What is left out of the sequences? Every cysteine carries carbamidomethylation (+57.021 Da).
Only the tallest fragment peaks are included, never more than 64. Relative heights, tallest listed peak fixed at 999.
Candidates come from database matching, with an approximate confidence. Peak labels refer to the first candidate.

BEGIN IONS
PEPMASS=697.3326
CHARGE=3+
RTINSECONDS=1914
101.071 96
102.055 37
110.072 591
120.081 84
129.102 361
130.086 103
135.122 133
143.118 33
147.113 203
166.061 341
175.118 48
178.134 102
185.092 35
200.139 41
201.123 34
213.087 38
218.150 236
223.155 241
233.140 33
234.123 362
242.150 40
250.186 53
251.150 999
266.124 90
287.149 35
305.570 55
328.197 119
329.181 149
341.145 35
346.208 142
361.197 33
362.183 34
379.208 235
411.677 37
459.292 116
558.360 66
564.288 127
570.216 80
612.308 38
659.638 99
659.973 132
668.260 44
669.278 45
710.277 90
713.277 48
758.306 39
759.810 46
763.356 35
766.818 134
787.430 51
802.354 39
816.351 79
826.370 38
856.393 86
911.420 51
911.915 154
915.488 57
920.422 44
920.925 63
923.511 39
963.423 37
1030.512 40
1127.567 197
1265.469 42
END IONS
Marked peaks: 251.15 is b2 | 110.07 is imm. H | 129.10 is y1-18 | 223.16 is a2 | 218.15 is y2 | 379.21 is b3 | 147.11 is y1 | 1127.57 is y10 | 911.92 is y15-17^2 | 329.18 is y3-17 | 346.21 is y3 | 766.82 is b12^2 | 659.97 is y16^3+i | 564.29 is y10^2 | 328.20 is y3-18 | 459.29 is y4 | 130.09 is y1-17 | 659.64 is y16^3 | 101.07 is imm. Q | 266.12 is int. HQ | 856.39 is y14^2 | 570.22 is int. PDQND | 816.35 is b13^2 | 558.36 is y5 | 920.93 is y15^2+i | 915.49 is y8 | 911.42 is y15-18^2 | 787.43 is y7 | 920.42 is y15^2 | 200.14 is y2-18 | 242.15 is int. IQ | 1030.51 is y9 | 758.31 is b12-17^2 | 213.09 is int. PD | 826.37 is b6 | 963.42 is b7 | 341.15 is int. PDQ | 185.09 is int. PD-28 | 763.36 is y13^2 | 362.18 is b3-17 | 201.12 is y2-17 | 233.14 is b2-18 | 361.20 is b3-18
Possible sequences:
1. LHQWTCHPDQNDVIQAK, probability 99%
Elemental formula: C90H136N28O28S; Theoretical neutral mass: 2088.9800 Da; Mass error: -1.9 ppm; Explained intensity: 76%; Bonds covered: 14 of 16; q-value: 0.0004; Protein: Nebulin (Neb, A0A571BF58); Taxon: Mus musculus; Measured neutral mass: 2088.976 Da; Stretches of unproven order: T5-C6, N11-D12

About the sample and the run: In terms of species, the sample is from Mus musculus. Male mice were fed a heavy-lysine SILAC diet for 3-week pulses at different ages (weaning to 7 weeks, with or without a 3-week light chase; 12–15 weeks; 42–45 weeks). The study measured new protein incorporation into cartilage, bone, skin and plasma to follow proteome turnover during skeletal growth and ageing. The protein sample was treated with trypsin for digestion. Which fragmentation method? HCD.